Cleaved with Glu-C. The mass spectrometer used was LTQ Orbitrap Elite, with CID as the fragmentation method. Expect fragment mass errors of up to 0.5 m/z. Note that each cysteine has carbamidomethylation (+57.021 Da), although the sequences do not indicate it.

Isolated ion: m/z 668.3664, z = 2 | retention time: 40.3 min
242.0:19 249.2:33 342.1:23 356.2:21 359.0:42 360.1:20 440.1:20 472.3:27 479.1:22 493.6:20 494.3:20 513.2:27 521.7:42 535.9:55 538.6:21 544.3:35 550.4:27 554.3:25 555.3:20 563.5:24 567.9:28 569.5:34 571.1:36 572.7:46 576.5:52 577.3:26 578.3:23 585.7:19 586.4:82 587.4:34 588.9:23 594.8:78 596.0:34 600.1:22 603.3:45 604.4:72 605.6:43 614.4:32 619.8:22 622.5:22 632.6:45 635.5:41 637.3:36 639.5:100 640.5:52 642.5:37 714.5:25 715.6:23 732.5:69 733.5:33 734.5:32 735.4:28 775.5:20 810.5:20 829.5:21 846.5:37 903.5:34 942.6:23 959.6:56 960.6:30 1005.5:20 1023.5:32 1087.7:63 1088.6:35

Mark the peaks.
y2 = 249.2; y4-18 = 472.3; y9^2 = 576.5; y5 or b5 = 604.4; b6-18 or y6-18 = 714.5; y6 or b6 = 732.5; b7-17 = 829.5; b7 = 846.5; b8-17 = 942.6; b8 = 959.6; b8 13C = 960.6; y8-18 = 1005.5; y8 = 1023.5; b9 = 1087.7; b9 13C = 1088.6

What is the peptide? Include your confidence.
LAKKYQNLQTE
Assignment confidence: 99%
Close rivals: none in contention

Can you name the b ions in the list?
b7, b8 and b9.

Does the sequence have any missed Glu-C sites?
None were missed.

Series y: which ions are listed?
y2, y8 and y9.